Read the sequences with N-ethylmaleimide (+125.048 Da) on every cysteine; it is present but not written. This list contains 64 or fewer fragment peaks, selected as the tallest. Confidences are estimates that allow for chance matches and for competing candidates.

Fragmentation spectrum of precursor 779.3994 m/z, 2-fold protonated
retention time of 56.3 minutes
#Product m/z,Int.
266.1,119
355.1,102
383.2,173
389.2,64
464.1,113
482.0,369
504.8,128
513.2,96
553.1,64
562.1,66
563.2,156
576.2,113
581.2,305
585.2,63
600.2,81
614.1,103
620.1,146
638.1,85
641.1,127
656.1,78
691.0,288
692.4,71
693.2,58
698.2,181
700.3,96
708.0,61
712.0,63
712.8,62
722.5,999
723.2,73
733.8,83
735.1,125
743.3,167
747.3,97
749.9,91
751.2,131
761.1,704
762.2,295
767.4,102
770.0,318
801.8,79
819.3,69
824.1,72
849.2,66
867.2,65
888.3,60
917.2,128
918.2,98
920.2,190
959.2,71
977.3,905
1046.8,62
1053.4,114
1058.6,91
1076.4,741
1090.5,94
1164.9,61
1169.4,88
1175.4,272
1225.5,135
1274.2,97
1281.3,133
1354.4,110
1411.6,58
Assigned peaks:
- 691.0: y6
- 819.3: y7
- 920.2: y8
- 977.3: y9
- 1076.4: y10
- 1175.4: y11
- 383.2: b4
- 482.0: b5
- 581.2: b6
- 638.1: b7
- 867.2: b9
- 1053.4: b10
- 1225.5: b12
- 1354.4: b13
- 1411.6: b14
- 959.2: y9-H2O
- 464.1: b5-H2O
- 563.2: b6-H2O
- 620.1: b7-H2O
- 849.2: b9-H2O
- 355.1: a4
- 553.1: a6
- 770.0: prec-H2O^2+
Leading candidate: PSVVVVGTQWGDEGK (99%)
Modifications: none | Chemical formula: C69H108N18O23 | Mass error: +0.5 ppm | Bonds covered: 10 of 14 | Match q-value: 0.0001

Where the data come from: The proteins had been digested by trypsin. Fragment spectra were generated by CID and measured on Orbitrap Fusion Lumos. Fragment m/z values are accurate only to about 0.5.